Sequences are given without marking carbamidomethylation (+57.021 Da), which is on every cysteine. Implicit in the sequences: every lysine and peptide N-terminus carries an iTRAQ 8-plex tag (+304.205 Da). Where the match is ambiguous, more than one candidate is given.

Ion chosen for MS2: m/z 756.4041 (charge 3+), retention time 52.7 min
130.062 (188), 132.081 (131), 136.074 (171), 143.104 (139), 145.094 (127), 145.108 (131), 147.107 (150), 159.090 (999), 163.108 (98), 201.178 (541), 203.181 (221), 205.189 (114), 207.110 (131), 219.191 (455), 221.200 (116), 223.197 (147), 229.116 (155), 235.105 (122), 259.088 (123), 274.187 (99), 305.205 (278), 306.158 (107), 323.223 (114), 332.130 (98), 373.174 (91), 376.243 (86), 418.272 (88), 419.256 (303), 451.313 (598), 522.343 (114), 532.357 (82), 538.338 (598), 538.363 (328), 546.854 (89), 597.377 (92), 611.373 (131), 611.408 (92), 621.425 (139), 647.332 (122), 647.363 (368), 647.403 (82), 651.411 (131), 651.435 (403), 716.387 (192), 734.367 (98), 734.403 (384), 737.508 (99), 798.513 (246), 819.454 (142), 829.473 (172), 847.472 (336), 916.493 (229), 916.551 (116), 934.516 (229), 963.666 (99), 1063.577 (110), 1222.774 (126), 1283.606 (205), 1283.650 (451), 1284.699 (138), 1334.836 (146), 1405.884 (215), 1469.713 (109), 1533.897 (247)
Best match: NLDSISFSDWFISK
Estimated confidence: 99%
Precursor mass error: -8.4 ppm; Explained intensity: 48%; Bond coverage: 11 of 13; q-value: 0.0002; Residues whose order the peaks leave open: F7-D9
What each peak is:
130.062 188 unknown
132.081 131 unknown
136.074 171 unknown
143.104 139 unknown
145.094 127 unknown
145.108 131 unknown
147.107 150 unknown
159.090 999 W immonium
163.108 98 unknown
201.178 541 unknown
203.181 221 unknown
205.189 114 unknown
207.110 131 int(SF-CO)
219.191 455 unknown
221.200 116 unknown
223.197 147 unknown
229.116 155 int(LD)
235.105 122 int(SF)
259.088 123 unknown
274.187 99 unknown
305.205 278 unknown
306.158 107 unknown
323.223 114 unknown
332.130 98 unknown
373.174 91 unknown
376.243 86 unknown
418.272 88 unknown
419.256 303 b(1)+
451.313 598 y(1)+
522.343 114 unknown
532.357 82 b(2)+
538.338 598 y(2)+
538.363 328 unknown
546.854 89 unknown
597.377 92 unknown
611.373 131 unknown
611.408 92 unknown
621.425 139 unknown
647.332 122 unknown
647.363 368 b(3)+
647.403 82 unknown
651.411 131 unknown
651.435 403 y(3)+
716.387 192 b(4)-H2O+
734.367 98 unknown
734.403 384 b(4)+
737.508 99 unknown
798.513 246 y(4)+
819.454 142 unknown
829.473 172 b(5)-H2O+
847.472 336 b(5)+
916.493 229 b(6)-H2O+
916.551 116 unknown
934.516 229 b(6)+
963.666 99 unknown
1063.577 110 b(7)-H2O+
1222.774 126 unknown
1283.606 205 unknown
1283.650 451 b(9)+
1284.699 138 unknown
1334.836 146 unknown
1405.884 215 unknown
1469.713 109 b(10)+
1533.897 247 unknown

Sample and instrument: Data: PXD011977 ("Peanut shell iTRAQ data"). The sample under study is from Arachis hypogaea. The sample: run type: fraction series; material: shell; extract: high-pH reversed-phase peptide fraction; itraq channels: mixed treatment conditions. Proteins were digested with trypsin. The mass spectrometer used for acquisition was TripleTOF 5600.